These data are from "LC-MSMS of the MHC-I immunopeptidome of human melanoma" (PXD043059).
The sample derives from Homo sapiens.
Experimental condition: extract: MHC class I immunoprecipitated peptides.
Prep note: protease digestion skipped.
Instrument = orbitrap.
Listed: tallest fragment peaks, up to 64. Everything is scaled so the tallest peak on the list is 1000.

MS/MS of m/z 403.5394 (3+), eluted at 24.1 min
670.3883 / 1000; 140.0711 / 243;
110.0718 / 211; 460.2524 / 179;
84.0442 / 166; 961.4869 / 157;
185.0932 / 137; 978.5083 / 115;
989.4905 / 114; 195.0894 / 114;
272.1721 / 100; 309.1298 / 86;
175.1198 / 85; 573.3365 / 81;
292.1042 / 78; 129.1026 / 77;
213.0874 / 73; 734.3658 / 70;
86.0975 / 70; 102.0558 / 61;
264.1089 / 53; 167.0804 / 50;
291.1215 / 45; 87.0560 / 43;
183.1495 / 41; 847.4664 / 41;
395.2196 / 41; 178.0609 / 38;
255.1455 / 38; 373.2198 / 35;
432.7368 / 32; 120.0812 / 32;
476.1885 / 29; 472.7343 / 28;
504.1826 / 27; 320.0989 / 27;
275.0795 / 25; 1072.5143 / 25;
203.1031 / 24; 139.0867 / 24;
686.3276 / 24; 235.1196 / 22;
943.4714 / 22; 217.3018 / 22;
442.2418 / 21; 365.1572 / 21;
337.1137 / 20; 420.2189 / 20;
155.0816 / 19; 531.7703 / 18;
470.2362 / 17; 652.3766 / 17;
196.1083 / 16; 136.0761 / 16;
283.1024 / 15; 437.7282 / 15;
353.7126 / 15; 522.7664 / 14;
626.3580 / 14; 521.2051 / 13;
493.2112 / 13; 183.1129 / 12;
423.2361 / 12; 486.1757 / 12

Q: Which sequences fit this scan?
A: ETNGHPLSTPR, 99%

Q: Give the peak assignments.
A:
| m/z | ion |
|---|---|
| 670.3883 | y6 |
| 110.0718 | imm. H |
| 460.2524 | y4 |
| 84.0442 | imm. E-H2O |
| 961.4869 | y9-NH3 |
| 978.5083 | y9 |
| 195.0894 | int GH |
| 272.1721 | y2 |
| 309.1298 | int NGH |
| 175.1198 | y1 |
| 573.3365 | y5 |
| 213.0874 | b2-H2O |
| 86.0975 | imm. L/I |
| 102.0558 | a1 |
| 87.0560 | imm. N |
| 395.2196 | y7-H2O^2+ |
| 255.1455 | y2-NH3 |
| 373.2198 | y3 |
| 432.7368 | y8^2+ |
| 203.1031 | a2 |
| 235.1196 | int HP |
| 442.2418 | y4-H2O |
| 531.7703 | y10-NH3^2+ |
| 652.3766 | y6-H2O |

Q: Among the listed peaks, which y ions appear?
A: y1, y2, y3, y4, y5, y6, y8 and y9.